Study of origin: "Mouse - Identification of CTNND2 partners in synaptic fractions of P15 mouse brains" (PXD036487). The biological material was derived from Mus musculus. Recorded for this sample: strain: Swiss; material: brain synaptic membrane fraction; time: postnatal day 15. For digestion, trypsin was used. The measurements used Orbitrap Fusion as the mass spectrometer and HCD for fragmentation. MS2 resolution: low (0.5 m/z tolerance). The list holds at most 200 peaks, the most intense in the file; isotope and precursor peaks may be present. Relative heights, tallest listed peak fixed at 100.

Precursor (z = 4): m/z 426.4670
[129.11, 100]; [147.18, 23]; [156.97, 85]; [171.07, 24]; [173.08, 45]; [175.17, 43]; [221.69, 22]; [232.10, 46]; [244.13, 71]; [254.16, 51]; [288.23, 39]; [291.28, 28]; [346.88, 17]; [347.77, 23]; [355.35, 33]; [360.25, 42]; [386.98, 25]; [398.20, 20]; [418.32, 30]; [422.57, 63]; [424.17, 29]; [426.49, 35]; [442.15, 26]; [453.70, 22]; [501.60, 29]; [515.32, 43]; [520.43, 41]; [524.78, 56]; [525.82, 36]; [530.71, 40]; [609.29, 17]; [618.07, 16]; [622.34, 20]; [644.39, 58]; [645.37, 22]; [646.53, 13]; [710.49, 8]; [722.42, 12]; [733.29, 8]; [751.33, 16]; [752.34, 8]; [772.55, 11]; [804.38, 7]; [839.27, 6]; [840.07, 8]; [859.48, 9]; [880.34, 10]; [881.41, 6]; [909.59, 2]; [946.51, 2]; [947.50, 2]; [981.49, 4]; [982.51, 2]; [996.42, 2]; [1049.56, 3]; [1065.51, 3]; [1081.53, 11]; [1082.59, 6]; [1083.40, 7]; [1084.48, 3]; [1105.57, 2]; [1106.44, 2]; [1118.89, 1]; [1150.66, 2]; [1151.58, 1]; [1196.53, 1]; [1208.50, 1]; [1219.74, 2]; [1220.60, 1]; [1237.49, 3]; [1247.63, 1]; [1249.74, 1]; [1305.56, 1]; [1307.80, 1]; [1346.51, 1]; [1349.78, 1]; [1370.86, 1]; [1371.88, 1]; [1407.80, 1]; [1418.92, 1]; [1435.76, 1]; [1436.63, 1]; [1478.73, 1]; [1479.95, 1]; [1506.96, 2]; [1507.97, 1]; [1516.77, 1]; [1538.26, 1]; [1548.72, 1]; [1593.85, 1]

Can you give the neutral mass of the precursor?
A neutral mass of 1701.839 Da follows from (m/z − 1.00728) × 4.

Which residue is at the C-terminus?
Arginine, R.

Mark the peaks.
mz,ion
175.17,y1
232.10,y2
360.25,y3
254.16,y4(2+)
622.34,y5
751.33,y6
880.34,y7
981.49,y8
501.60,y12(3+)
530.71,y13(3+)
722.42,b6
1081.53,b9
1196.53,b10
156.97,y1-H2O
733.29,y6-H2O
173.08,a2
752.34,y6 M+1
881.41,y7 M+1
982.51,y8 M+1
1082.59,b9 M+1

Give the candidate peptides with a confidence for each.
LSVREHTEEDFKGR (99%)

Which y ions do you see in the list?
y1, y2, y3, y4, y5, y6, y7, y8, y12 and y13.

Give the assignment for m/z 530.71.
The annotation at m/z 530.71 is y13(3+), which stands for the last 13 residues (SVREHTEEDFKGR), charge 3+.

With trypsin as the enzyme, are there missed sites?
2, after R4 and K12.